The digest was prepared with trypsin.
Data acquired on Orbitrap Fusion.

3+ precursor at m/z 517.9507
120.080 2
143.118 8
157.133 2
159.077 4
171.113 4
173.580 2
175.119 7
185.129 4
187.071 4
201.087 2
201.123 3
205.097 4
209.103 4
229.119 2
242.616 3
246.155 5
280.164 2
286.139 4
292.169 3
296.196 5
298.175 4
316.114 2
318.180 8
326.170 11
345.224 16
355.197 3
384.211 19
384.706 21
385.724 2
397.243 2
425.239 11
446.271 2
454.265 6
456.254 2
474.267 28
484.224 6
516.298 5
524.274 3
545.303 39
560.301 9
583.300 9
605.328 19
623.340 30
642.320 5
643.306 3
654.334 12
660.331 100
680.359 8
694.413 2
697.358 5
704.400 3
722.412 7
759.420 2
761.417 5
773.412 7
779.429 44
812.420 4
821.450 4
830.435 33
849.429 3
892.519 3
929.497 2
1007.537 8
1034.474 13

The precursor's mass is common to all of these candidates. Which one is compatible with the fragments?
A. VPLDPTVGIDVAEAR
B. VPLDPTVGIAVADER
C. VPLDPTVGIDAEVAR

C
Matched b and y ions: 13 for A, 10 for B and 15 for C.

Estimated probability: 99%
Interpreted peaks: 660.331 is y6, 779.429 is b8, 545.303 is y5, 830.435 is y8, 623.340 is b6, 474.267 is y4, 605.328 is b6-H2O, 345.224 is y3, 425.239 is b4, 326.170 is internal PLD, 143.118 is internal GI-CO, 1007.537 is b10, 722.412 is b7, 773.412 is y7, 175.119 is y1, 642.320 is y6-H2O, 761.417 is b8-H2O, 246.155 is y2, 171.113 is internal GI, 812.420 is y8-H2O, 286.139 is internal GID, 187.071 is internal DA, 159.077 is internal DA-CO, 298.175 is internal PTV, 643.306 is y6-NH3, 892.519 is b9, 355.197 is internal PTVG, 524.274 is internal PLDPT, 704.400 is b7-H2O, 201.123 is internal TV, 456.254 is y4-H2O, 316.114 is internal DAE, 397.243 is a4, 694.413 is a7, 229.119 is internal LD, 929.497 is y9, 280.164 is internal PTV-H2O, 201.087 is internal AE